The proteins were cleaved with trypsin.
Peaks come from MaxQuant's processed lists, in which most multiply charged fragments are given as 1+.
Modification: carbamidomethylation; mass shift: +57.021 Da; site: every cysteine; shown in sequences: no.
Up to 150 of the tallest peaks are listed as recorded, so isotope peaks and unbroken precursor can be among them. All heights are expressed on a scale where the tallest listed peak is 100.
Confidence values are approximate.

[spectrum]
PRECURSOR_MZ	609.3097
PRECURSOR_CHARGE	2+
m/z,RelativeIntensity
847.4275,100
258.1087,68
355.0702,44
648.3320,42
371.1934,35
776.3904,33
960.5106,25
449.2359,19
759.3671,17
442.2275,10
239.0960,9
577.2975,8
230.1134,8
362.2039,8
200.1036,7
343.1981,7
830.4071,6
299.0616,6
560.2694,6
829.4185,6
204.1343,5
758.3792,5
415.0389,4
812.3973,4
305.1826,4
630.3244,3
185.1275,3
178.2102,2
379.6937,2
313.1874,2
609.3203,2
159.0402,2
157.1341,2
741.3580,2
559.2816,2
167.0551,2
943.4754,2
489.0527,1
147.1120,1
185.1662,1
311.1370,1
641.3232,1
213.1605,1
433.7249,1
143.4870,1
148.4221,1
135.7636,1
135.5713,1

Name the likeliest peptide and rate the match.
[+43.0058]-DVIAQAQSGTGK (prob. 0.90)

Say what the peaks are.
| m/z | ion |
|---|---|
| 147.1120 | y1 |
| 157.1341 | internal-IA-CO |
| 159.0402 | b1 |
| 185.1275 | internal-IA |
| 185.1662 | internal-VI-CO |
| 200.1036 | internal-AQ |
| 204.1343 | y2 |
| 213.1605 | internal-VI |
| 230.1134 | a2 |
| 258.1087 | b2 |
| 305.1826 | y3 |
| 313.1874 | internal-IAQ |
| 343.1981 | a3 |
| 362.2039 | y4 |
| 371.1934 | b3 |
| 379.6937 | y8-H2O++ |
| 442.2275 | b4 |
| 449.2359 | y5 |
| 559.2816 | y6-H2O |
| 560.2694 | y6-NH3 |
| 577.2975 | y6 |
| 630.3244 | y7-H2O |
| 641.3232 | b6 |
| 648.3320 | y7 |
| 758.3792 | y8-H2O |
| 759.3671 | y8-NH3 |
| 776.3904 | y8 |
| 829.4185 | y9-H2O |
| 830.4071 | y9-NH3 |
| 847.4275 | y9 |
| 960.5106 | y10 |

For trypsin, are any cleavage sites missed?
Zero missed sites.

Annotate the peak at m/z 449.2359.
The peak at m/z 449.2359 comes from y5, that is, the last 5 residues (SGTGK), charge 1+.

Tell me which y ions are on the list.
y1, y2, y3, y4, y5, y6, y7, y8, y9 and y10.

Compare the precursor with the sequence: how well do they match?
The calculated m/z equals 609.3097; accordingly, the error equals +0.1 ppm.